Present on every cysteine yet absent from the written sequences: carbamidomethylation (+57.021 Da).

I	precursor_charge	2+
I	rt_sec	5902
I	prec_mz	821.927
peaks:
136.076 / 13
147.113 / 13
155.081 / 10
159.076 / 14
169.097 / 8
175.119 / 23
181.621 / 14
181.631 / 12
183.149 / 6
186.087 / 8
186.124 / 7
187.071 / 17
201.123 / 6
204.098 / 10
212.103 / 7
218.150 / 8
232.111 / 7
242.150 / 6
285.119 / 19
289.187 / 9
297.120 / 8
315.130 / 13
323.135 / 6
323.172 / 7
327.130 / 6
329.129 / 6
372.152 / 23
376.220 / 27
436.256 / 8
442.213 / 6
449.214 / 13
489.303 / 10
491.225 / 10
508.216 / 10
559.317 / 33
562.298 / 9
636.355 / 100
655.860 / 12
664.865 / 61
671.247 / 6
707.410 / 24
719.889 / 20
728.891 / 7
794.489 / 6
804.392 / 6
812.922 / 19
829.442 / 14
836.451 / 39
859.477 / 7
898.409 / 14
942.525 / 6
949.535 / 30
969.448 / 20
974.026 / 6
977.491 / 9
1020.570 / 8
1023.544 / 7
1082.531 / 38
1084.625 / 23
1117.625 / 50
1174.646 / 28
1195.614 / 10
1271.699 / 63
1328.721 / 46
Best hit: DAQGPGPALEAFISAAK, confident
Formula: C73H115N19O24
Intensity explained: 68%
Precursor neutral mass: 1641.839 Da
Residues whose order the peaks leave open: D1-A2, A11-F12
Peak labels:
147.113 y1
155.081 internal GP
159.076 a2
169.097 internal PA
186.087 internal QG
187.071 b2
201.123 y2-NH3
212.103 internal GPG
218.150 y2
289.187 y3
297.120 b3-H2O
315.130 b3
323.172 internal PGPA
372.152 b4
376.220 y4
436.256 internal PGPAL
489.303 y5
508.216 b6-H2O
559.317 y11++
636.355 y13++
655.860 y14-H2O++
664.865 y14++
707.410 y7
719.889 y15-H2O++
728.891 y15++
812.922 p-H2O++
836.451 y8
949.535 y9
1020.570 y10
1117.625 y11
1174.646 y12
1271.699 y13
1328.721 y14

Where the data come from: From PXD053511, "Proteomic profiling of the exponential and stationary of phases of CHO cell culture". Biological source: Cricetulus griseus. Recorded for this sample: strain: CHO-K1GS (non-antibody producing); material: cell pellet; medium: CD FortiCHO with 4 mM L-glutamine; treatment: cycloheximide before harvest; dose: 100 µg/ml for 5 min; time: 96 h (exponential phase). The digest was prepared with trypsin. The instrument in this experiment was Orbitrap Eclipse; ions were fragmented by HCD.